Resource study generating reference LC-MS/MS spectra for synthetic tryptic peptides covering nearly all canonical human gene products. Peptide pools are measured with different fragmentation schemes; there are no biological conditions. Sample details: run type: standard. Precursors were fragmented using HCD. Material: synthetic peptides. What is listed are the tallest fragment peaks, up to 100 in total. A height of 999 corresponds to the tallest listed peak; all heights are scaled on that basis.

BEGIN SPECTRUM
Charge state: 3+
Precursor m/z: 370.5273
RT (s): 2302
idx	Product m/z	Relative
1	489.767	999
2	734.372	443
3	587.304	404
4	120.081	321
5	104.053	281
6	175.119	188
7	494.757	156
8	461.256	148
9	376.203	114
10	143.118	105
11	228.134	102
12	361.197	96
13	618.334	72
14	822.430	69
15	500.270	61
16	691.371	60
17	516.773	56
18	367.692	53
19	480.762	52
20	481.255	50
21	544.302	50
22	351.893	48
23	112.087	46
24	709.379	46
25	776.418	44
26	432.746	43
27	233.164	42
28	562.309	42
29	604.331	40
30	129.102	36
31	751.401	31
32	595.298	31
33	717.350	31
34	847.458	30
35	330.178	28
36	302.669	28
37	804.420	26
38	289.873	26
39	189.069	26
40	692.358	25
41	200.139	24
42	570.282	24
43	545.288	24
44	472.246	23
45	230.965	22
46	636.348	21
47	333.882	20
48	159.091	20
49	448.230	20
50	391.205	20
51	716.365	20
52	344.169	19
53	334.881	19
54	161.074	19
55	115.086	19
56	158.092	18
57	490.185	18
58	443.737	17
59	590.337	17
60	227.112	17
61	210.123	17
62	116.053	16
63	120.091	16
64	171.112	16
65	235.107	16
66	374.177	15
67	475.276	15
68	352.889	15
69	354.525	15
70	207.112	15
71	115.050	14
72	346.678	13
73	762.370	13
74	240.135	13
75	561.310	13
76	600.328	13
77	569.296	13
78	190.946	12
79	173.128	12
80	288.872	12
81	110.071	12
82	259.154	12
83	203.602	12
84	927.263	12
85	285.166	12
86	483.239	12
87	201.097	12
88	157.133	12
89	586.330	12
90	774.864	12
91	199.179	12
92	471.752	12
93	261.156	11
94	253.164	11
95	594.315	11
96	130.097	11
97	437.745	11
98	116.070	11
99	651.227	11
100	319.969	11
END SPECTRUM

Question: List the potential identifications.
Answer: MGGLFSRWR (prob. 99%)

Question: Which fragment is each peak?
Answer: 104.053: imm. M | 112.087: imm. R-NH3 | 115.050: internal-GG | 120.081: imm. F | 143.118: internal-GL-CO | 158.092: y1-NH3 | 159.091: imm. W | 161.074: a2 | 171.112: internal-GL | 175.119: y1 | 189.069: b2 | 207.112: internal-FS-CO | 228.134: internal-GGL | 235.107: internal-FS | 259.154: y3++ | 302.669: y4++ | 344.169: y2-NH3 | 361.197: y2 | 367.692: y5-NH3++ | 376.203: y5++ | 391.205: internal-FSR | 432.746: y6++ | 461.256: y7++ | 480.762: y8-H2O++ | 481.255: y8-NH3++ | 489.767: y8++ | 500.270: y3-NH3 | 587.304: y4-NH3 | 604.331: y4 | 734.372: y5-NH3 | 751.401: y5 | 847.458: y6-NH3

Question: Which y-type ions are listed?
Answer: y1, y2, y3, y4, y5, y6, y7 and y8.

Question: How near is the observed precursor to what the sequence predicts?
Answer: The deviation from the calculated m/z of 370.5273 is 0.0 ppm.